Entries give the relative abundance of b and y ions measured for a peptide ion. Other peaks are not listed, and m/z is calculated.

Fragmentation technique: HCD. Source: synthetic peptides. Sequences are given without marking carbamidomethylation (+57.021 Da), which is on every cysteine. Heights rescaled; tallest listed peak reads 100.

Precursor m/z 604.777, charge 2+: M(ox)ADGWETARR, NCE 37
175.119 Th, 23 [y1];
219.080 Th, 4 [b2];
316.677 Th, 1 [y5 2+];
331.220 Th, 1 [y2];
334.107 Th, 2 [b3];
391.128 Th, 1 [b4];
402.257 Th, 2 [y3];
409.717 Th, 2 [y6 2+];
438.228 Th, 100 [y7 2+];
495.741 Th, 7 [y8 2+];
503.305 Th, 6 [y4];
531.260 Th, 10 [y9 2+];
577.208 Th, 1 [b5];
632.347 Th, 5 [y5];
706.250 Th, 1 [b6];
818.427 Th, 1 [y6];
875.448 Th, 2 [y7];
990.475 Th, 2 [y8];
1061.512 Th, 1 [y9]

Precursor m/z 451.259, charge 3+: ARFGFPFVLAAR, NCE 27
175.119 Th, 9 [y1];
215.642 Th, 6 [y4 2+];
228.146 Th, 1 [b2];
246.156 Th, 8 [y2];
265.176 Th, 2 [y5 2+];
290.156 Th, 2 [b5 2+];
317.193 Th, 43 [y3];
338.682 Th, 64 [b6 2+];
387.237 Th, 12 [y7 2+];
412.216 Th, 6 [b7 2+];
430.277 Th, 100 [y4];
432.235 Th, 3 [b4];
461.750 Th, 4 [b8 2+];
529.346 Th, 65 [y5];
579.304 Th, 60 [b5];
676.414 Th, 21 [y6];
773.467 Th, 5 [y7];
823.425 Th, 58 [b7];
922.493 Th, 16 [b8]

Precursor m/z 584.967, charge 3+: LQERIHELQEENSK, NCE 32
147.113 Th, 22 [y1];
234.145 Th, 22 [y2];
239.119 Th, 1 [y4 2+];
242.150 Th, 22 [b2];
264.150 Th, 1 [b4 2+];
348.188 Th, 23 [y3];
367.669 Th, 2 [y6 2+];
371.193 Th, 6 [b3];
389.222 Th, 54 [b6 2+];
424.211 Th, 2 [y7 2+];
453.743 Th, 100 [b7 2+];
477.230 Th, 17 [y4];
510.285 Th, 28 [b8 2+];
527.294 Th, 16 [b4];
557.262 Th, 9 [y9 2+];
574.315 Th, 26 [b9 2+];
606.273 Th, 35 [y5];
613.804 Th, 1 [y10 2+];
638.836 Th, 20 [b10 2+];
640.378 Th, 21 [b5];
691.855 Th, 9 [y11 2+];
703.357 Th, 16 [b11 2+];
734.332 Th, 32 [y6];
756.376 Th, 45 [y12 2+];
760.379 Th, 14 [b12 2+];
777.437 Th, 32 [b6];
803.895 Th, 9 [b13 2+];
820.405 Th, 33 [y13 2+];
847.416 Th, 32 [y7];
906.479 Th, 21 [b7];
976.458 Th, 17 [y8];
1019.563 Th, 9 [b8];
1113.517 Th, 2 [y9];
1147.622 Th, 3 [b9];
1226.601 Th, 1 [y10]

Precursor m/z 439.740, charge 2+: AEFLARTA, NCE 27
191.103 Th, 2 [y2];
201.087 Th, 56 [b2];
266.166 Th, 3 [y5 2+];
339.700 Th, 13 [y6 2+];
344.692 Th, 1 [b6 2+];
347.204 Th, 8 [y3];
348.155 Th, 15 [b3];
395.216 Th, 1 [b7 2+];
404.222 Th, 1 [y7 2+];
418.241 Th, 68 [y4];
461.239 Th, 1 [b4];
531.325 Th, 51 [y5];
678.393 Th, 100 [y6];
688.378 Th, 2 [b6];
789.425 Th, 3 [b7];
807.436 Th, 3 [y7]

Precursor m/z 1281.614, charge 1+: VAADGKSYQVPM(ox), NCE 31
263.106 Th, 36 [y2];
357.177 Th, 9 [b4];
414.198 Th, 7 [b5];
542.293 Th, 30 [b6];
629.325 Th, 28 [b7];
792.389 Th, 22 [b8];
920.447 Th, 54 [b9];
1019.516 Th, 100 [b10]

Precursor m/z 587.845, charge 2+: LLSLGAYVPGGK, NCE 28
147.113 Th, 27 [y1];
204.134 Th, 6 [y2];
227.175 Th, 71 [b2];
261.156 Th, 13 [y3];
314.207 Th, 32 [b3];
358.208 Th, 100 [y4];
457.277 Th, 7 [y5];
620.340 Th, 22 [y6];
691.377 Th, 26 [y7];
748.399 Th, 85 [y8];
861.483 Th, 17 [y9];
948.515 Th, 83 [y10]

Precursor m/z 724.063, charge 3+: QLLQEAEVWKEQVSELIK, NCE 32
147.113 Th, 48 [y1];
242.150 Th, 96 [b2];
260.197 Th, 35 [y2];
355.234 Th, 45 [b3];
373.281 Th, 20 [y3];
483.293 Th, 3 [b4];
502.324 Th, 10 [y4];
537.314 Th, 36 [y9 2+];
589.356 Th, 38 [y5];
612.335 Th, 2 [b5];
630.353 Th, 44 [y10 2+];
679.888 Th, 31 [y11 2+];
683.372 Th, 2 [b6];
688.424 Th, 24 [y6];
744.409 Th, 29 [y12 2+];
779.927 Th, 73 [y13 2+];
812.415 Th, 4 [b7];
816.483 Th, 30 [y7];
844.449 Th, 100 [y14 2+];
908.478 Th, 69 [y15 2+];
911.483 Th, 4 [b8];
945.525 Th, 75 [y8];
955.997 Th, 2 [b16 2+];
965.020 Th, 91 [y16 2+];
1021.562 Th, 9 [y17 2+];
1073.620 Th, 39 [y9];
1259.699 Th, 34 [y10];
1358.768 Th, 10 [y11];
1487.810 Th, 3 [y12];
1558.848 Th, 2 [y13]

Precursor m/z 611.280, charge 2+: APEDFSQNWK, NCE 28
147.113 Th, 4 [y1];
169.097 Th, 13 [b2];
298.140 Th, 5 [b3];
331.666 Th, 1 [y5 2+];
333.192 Th, 5 [y2];
405.201 Th, 1 [y6 2+];
413.167 Th, 6 [b4];
447.235 Th, 5 [y3];
527.235 Th, 1 [y8 2+];
560.235 Th, 3 [b5];
575.294 Th, 3 [y4];
575.762 Th, 100 [y9 2+];
647.267 Th, 1 [b6];
662.326 Th, 15 [y5];
775.326 Th, 1 [b7];
809.394 Th, 13 [y6];
889.369 Th, 2 [b8];
924.421 Th, 25 [y7];
1053.464 Th, 28 [y8];
1075.448 Th, 1 [b9];
1150.516 Th, 3 [y9]

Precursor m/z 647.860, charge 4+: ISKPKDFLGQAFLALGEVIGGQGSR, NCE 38
175.119 Th, 7 [y1];
201.123 Th, 10 [b2];
262.151 Th, 1 [y2];
319.172 Th, 6 [y3];
329.218 Th, 4 [b3];
337.683 Th, 4 [y7 2+];
426.271 Th, 4 [b4];
447.231 Th, 2 [y4];
504.252 Th, 20 [y5];
557.816 Th, 1 [b10 2+];
561.274 Th, 100 [y6];
572.309 Th, 1 [y12 2+];
593.335 Th, 8 [b11 2+];
628.852 Th, 1 [y13 2+];
666.869 Th, 14 [b12 2+];
669.393 Th, 2 [b6];
674.358 Th, 48 [y7];
723.411 Th, 11 [b13 2+];
758.930 Th, 14 [b14 2+];
773.426 Th, 9 [y8];
815.472 Th, 3 [b15 2+];
816.461 Th, 3 [b7];
830.444 Th, 1 [y17 2+];
843.983 Th, 4 [b16 2+];
902.469 Th, 2 [y9];
908.504 Th, 3 [b17 2+];
929.545 Th, 3 [b8];
959.490 Th, 6 [y10];
1072.575 Th, 3 [y11];
1143.612 Th, 1 [y12];
1185.663 Th, 3 [b11];
1332.731 Th, 3 [b12]

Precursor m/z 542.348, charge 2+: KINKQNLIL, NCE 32
132.102 Th, 33 [y1];
242.186 Th, 19 [b2];
245.186 Th, 99 [y2];
356.229 Th, 34 [b3];
363.716 Th, 23 [b6 2+];
420.259 Th, 100 [b7 2+];
612.383 Th, 24 [b5];
726.426 Th, 38 [b6];
842.509 Th, 50 [y7];
952.594 Th, 13 [b8];
955.594 Th, 21 [y8]

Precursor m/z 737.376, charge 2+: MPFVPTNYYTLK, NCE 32
147.113 Th, 5 [y1];
229.101 Th, 11 [b2];
260.197 Th, 4 [y2];
361.245 Th, 6 [y3];
376.169 Th, 84 [b3];
475.237 Th, 18 [b4];
500.261 Th, 10 [y8 2+];
524.308 Th, 8 [y4];
549.795 Th, 2 [y9 2+];
671.856 Th, 4 [y11 2+];
673.338 Th, 1 [b6];
687.371 Th, 3 [y5];
787.381 Th, 1 [b7];
801.414 Th, 5 [y6];
902.462 Th, 5 [y7];
950.444 Th, 1 [b8];
999.515 Th, 100 [y8];
1098.583 Th, 13 [y9];
1113.507 Th, 1 [b9];
1214.555 Th, 1 [b10];
1245.651 Th, 10 [y10];
1342.704 Th, 4 [y11]

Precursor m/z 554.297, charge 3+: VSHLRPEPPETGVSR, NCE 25
175.119 Th, 3 [y1];
187.108 Th, 15 [b2];
260.148 Th, 3 [y5 2+];
262.151 Th, 2 [y2];
297.180 Th, 10 [b5 2+];
324.167 Th, 20 [b3];
345.706 Th, 1 [b6 2+];
361.219 Th, 3 [y3];
373.196 Th, 9 [y7 2+];
410.227 Th, 52 [b7 2+];
418.241 Th, 15 [y4];
421.722 Th, 100 [y8 2+];
437.251 Th, 7 [b4];
458.754 Th, 54 [b8 2+];
507.280 Th, 6 [b9 2+];
519.289 Th, 35 [y5];
534.770 Th, 10 [y10 2+];
571.801 Th, 25 [b10 2+];
593.352 Th, 14 [b5];
612.820 Th, 35 [y11 2+];
622.325 Th, 8 [b11 2+];
648.331 Th, 16 [y6];
650.836 Th, 5 [b12 2+];
669.362 Th, 95 [y12 2+];
737.892 Th, 83 [y13 2+];
743.886 Th, 2 [b14 2+];
745.384 Th, 48 [y7];
781.408 Th, 41 [y14 2+];
819.447 Th, 43 [b7];
842.437 Th, 29 [y8];
916.500 Th, 4 [b8];
1068.532 Th, 6 [y10];
1142.595 Th, 2 [b10]

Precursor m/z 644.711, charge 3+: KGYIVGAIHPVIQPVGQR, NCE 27
175.119 Th, 8 [y1];
186.124 Th, 6 [b2];
278.664 Th, 2 [y5 2+];
349.187 Th, 6 [b3];
360.199 Th, 4 [y3];
459.267 Th, 2 [y4];
462.271 Th, 13 [b4];
470.274 Th, 52 [b9 2+];
497.296 Th, 100 [y9 2+];
518.801 Th, 7 [b10 2+];
556.320 Th, 61 [y5];
561.340 Th, 10 [b5];
565.825 Th, 22 [y10 2+];
568.335 Th, 35 [b11 2+];
618.361 Th, 2 [b6];
622.367 Th, 2 [y11 2+];
624.877 Th, 21 [b12 2+];
657.886 Th, 2 [y12 2+];
684.379 Th, 38 [y6];
686.396 Th, 31 [y13 2+];
688.906 Th, 18 [b13 2+];
689.398 Th, 25 [b7];
735.931 Th, 37 [y14 2+];
786.967 Th, 2 [b15 2+];
792.473 Th, 21 [y15 2+];
797.463 Th, 55 [y7];
802.482 Th, 48 [b8];
874.004 Th, 15 [y16 2+];
896.531 Th, 12 [y8];
902.515 Th, 55 [y17 2+];
939.541 Th, 58 [b9];
993.584 Th, 80 [y9];
1130.643 Th, 6 [y10]

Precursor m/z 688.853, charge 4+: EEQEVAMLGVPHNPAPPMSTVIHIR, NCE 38
175.119 Th, 27 [y1];
259.092 Th, 9 [b2];
269.677 Th, 3 [y4 2+];
288.203 Th, 9 [y2];
319.211 Th, 3 [y5 2+];
387.151 Th, 15 [b3];
425.262 Th, 22 [y3];
516.194 Th, 9 [b4];
527.297 Th, 26 [y9 2+];
538.346 Th, 41 [y4];
575.824 Th, 100 [y10 2+];
637.414 Th, 18 [y5];
686.299 Th, 4 [b6];
738.462 Th, 20 [y6];
825.494 Th, 45 [y7];
833.946 Th, 9 [y15 2+];
956.535 Th, 18 [y8];
1053.587 Th, 56 [y9];
1150.640 Th, 56 [y10];
1221.677 Th, 3 [y11];
1318.730 Th, 26 [y12];
1432.773 Th, 4 [y13]